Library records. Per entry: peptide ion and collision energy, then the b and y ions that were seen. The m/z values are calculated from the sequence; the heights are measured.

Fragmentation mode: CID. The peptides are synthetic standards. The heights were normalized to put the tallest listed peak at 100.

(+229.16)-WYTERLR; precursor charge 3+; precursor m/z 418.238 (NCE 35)
483.256 100 "b(5)^2"
222.656 48 "y(3)^2"
539.798 42 "b(6)^2"
579.313 39 "b(2)"
175.119 30 "y(1)"
288.203 24 "y(2)"
809.403 16 "b(4)"
680.361 10 "b(3)"
287.177 7 "y(4)^2"
337.701 7 "y(5)^2"
444.304 7 "y(3)"
573.347 2 "y(4)"
837.458 2 "y(6)"
674.394 1 "y(5)"

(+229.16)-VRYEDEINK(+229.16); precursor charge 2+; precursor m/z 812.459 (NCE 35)
892.473 100 "b(5)"
732.445 80 "y(4)"
847.472 17 "y(5)"
603.403 13 "y(3)"
777.446 13 "b(4)"
376.276 11 "y(1)"
1021.515 11 "b(6)"
1139.578 9 "y(7)"
1248.642 9 "b(8)"
490.319 7 "y(2)"
648.403 4 "b(3)"
976.515 4 "y(6)"
1134.599 4 "b(7)"
485.340 3 "b(2)"
624.825 3 "b(8)^2"
329.239 2 "b(1)"
1295.679 2 "y(8)"
567.803 1 "b(7)^2"